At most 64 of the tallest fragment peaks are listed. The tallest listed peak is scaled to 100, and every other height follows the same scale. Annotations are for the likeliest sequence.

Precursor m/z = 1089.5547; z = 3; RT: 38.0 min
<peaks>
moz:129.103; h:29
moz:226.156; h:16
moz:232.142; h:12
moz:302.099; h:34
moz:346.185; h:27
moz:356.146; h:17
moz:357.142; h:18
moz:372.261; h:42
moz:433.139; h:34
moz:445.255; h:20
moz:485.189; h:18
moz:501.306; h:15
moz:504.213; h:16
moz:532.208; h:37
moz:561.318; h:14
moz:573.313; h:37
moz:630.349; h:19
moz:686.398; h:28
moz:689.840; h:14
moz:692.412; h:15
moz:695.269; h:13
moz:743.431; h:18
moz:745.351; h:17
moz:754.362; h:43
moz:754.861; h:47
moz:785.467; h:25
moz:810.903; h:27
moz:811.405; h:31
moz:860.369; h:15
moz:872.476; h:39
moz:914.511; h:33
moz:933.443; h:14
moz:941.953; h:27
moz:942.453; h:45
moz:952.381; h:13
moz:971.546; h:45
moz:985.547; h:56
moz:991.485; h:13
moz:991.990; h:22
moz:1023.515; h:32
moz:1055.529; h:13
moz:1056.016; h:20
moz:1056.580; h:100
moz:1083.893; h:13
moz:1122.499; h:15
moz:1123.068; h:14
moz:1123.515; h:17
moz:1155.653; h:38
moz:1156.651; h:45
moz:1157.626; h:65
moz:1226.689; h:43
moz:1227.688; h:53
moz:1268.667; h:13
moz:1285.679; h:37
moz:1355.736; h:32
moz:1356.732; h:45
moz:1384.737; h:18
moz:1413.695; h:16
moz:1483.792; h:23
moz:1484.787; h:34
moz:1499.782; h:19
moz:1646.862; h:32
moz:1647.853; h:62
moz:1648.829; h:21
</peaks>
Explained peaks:
mz,ion
372.261,y3 +PKK
501.306,y4 +E
630.349,y5 +E
743.431,y6 +I
872.476,y7 +E
971.546,y8 +V
1157.626,y9 +W
1285.679,y10 +Q
1499.782,y12 +DV
1646.862,y13 +F
692.412,b6
689.840,b12²⁺
754.362,b13²⁺ +E
810.903,b14²⁺ +L
941.953,b16²⁺ +FD
991.485,b17²⁺ +V
129.103,y1-H2O
1268.667,y10-NH3
561.318,b5-H2O
745.351,b13-H2O²⁺
933.443,b16-NH3²⁺
356.146,int. PEE
485.189,int. PEEE
754.861,b13²⁺ iso1
811.405,b14²⁺ iso1
942.453,b16²⁺ iso1
991.990,b17²⁺ iso1
1647.853,y13 iso1
Top hit: EAIKHLMEAPEEELFDVQWVEIEEPKK, near certain
Modifications: none; Cleavages seen: 14 of 26; Source protein: Formylmethanofuran dehydrogenase subunit E related protein (MMP0965, Q6LYM5); Location: 127-153; Order not shown by the fragments: E1-L6, M7-E12, P25-K27
Probable co-eluting peptide: ADDMVYQEAVAAEVIQVNGR (2+, m/z 1089.53): y2 232.142, b3 302.099, y3 346.185, b4 433.139, y4 445.255, b5 532.208, y5 573.313, y6 686.398, b6 695.269, y7 785.467, y8 914.511, b8 952.381, y9 985.547, y10 1056.580, y11 1155.653, y12 1226.689, y13 1355.736, y14 1483.792

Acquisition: Species in the dataset: Nitratidesulfovibrio vulgaris str. Hildenborough and Methanococcus maripaludis S2. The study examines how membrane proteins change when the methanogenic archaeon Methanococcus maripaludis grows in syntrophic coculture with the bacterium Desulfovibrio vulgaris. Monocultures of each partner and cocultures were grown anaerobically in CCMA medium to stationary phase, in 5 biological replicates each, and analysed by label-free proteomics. Stationary-phase cells pelleted, washed, sonicated in Tris; 100 µg protein reduced, alkylated and trypsin-digested by protein aggregation capture; peptides analysed by EASY nanoLC1000 with Orbitrap Exploris 480 MS/MS, label-free. Sample conditions: treatment: monoculture; material: whole cells; medium: CCMA medium, anaerobic, 37 °C; time: stationary phase. The peptides result from digestion with trypsin. Fragmentation was carried out by HCD, with Orbitrap Exploris 480 as the instrument.